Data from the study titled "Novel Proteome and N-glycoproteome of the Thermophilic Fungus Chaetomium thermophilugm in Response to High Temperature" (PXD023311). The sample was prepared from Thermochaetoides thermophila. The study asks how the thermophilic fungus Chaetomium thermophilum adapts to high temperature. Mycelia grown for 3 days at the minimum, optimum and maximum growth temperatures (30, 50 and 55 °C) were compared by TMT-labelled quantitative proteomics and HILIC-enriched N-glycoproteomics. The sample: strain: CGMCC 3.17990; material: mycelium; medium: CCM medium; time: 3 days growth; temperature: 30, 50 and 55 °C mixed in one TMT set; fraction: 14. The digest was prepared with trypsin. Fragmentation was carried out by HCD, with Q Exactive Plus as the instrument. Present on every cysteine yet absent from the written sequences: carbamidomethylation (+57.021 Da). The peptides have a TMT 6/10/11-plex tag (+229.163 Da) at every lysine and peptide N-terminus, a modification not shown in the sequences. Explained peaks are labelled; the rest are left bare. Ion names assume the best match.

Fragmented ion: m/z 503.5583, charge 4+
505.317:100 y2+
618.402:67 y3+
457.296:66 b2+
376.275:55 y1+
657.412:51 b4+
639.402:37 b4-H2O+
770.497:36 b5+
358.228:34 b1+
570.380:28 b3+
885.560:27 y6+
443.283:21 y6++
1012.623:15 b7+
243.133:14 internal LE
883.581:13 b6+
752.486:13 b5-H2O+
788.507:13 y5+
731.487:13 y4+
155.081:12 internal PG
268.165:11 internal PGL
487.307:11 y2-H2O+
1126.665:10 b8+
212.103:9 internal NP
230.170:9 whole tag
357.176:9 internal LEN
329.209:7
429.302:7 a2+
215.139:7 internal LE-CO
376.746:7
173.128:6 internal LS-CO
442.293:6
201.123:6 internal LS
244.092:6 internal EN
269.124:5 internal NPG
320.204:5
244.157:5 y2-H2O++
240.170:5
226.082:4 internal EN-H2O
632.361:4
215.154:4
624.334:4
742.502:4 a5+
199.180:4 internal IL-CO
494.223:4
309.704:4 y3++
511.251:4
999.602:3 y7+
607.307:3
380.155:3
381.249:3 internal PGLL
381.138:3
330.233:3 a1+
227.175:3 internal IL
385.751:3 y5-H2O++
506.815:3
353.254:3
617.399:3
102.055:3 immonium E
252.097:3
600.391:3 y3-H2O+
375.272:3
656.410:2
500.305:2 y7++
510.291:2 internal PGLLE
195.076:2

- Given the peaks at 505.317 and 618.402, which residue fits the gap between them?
  Spacing 113.085 -> leucine or isoleucine (L/I), residue mass 113.084.

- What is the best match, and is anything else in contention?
  1. QVLSILENPGLLEK [0.99]

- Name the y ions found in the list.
  y1, y2, y3, y4, y5, y6 and y7.

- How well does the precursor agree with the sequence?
  The calculated value is m/z 503.5605, and the resulting error is -4.5 ppm.